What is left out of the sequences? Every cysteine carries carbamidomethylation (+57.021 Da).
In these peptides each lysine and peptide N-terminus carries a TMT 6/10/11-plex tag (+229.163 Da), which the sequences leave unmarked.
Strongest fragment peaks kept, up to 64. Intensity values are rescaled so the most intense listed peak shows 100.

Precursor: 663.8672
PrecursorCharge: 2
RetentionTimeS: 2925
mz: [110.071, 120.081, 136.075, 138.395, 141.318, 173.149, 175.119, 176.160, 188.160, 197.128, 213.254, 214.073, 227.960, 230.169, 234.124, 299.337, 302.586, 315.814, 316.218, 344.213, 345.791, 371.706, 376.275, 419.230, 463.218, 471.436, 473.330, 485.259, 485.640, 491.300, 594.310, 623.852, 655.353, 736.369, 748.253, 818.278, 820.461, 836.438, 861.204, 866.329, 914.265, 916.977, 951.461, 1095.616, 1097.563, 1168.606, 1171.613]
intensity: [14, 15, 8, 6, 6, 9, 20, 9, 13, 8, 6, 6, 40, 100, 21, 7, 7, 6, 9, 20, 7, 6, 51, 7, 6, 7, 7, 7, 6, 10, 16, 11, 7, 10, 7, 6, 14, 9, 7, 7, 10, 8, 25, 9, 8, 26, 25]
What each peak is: y1 at 376.275 | y2 at 491.300 | y5 at 820.461 | b1 at 344.213 | b3 at 594.310 | b5 at 836.438 | b6 at 951.461 | a1 at 316.218 | p-NH3²⁺ at 655.353 | Imm-Y at 136.075 | intact tag at 230.169
Suggested sequence: NYSIEDK
Reliability: secure, 98%
Elemental formula: C53[13C]8H97N11[15N]2O19 | Mass error: -2.6 ppm | Intensity explained: 41% | Backbone bonds with an ion: 5 of 6 | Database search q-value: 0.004 | Neutral mass: 1325.720 Da | Residues whose order the peaks leave open: I4-E5

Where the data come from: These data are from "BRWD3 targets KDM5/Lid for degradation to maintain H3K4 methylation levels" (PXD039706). Organism(s): Drosophila melanogaster. Conditions of this sample: material: embryos; time: 18-24 h after egg laying; extract: anti-HA immunoprecipitation; mixed conditions: BRWD3-HA IP and Oregon-R control IP, 3 replicates each. The enzyme used for digestion was trypsin. Acquired on Orbitrap Fusion with HCD.